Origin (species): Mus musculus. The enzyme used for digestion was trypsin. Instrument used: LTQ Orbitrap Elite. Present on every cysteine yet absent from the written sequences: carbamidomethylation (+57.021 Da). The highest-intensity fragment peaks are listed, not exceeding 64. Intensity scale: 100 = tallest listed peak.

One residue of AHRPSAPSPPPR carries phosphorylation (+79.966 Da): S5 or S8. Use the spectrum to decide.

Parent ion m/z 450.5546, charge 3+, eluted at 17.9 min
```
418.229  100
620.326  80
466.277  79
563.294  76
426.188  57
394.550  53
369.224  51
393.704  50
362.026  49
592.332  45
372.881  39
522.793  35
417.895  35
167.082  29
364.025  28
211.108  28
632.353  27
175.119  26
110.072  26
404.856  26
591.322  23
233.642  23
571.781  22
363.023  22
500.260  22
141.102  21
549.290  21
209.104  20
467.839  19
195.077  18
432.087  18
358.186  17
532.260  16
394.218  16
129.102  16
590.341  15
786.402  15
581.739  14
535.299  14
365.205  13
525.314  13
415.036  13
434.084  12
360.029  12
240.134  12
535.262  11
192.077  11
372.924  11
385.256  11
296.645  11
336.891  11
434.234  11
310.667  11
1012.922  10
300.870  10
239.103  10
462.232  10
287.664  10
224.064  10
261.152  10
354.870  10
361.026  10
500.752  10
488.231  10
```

Ion(s) b6++ at 310.667, b5+ at 549.290 and b6+ at 620.326: match for S8, no match for S5. AHRPSAPS[Phospho]PPPR, modified at S8.

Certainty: 99%
Explained peaks: y1+ at 175.119, y3+ at 369.224, y4+ at 466.277, y4++ at 233.642, b2+ at 209.104, b3+ at 365.205, b5+ at 549.290, b6+ at 620.326, b6++ at 310.667, y5-H3PO4+ at 535.299, y6-H3PO4+ at 632.353, b5-NH3+ at 532.260, b8-H3PO4+ at 786.402, b8-H3PO4++ at 393.704, a6+ at 592.332, p-H3PO4+++ at 417.895, H immonium at 110.072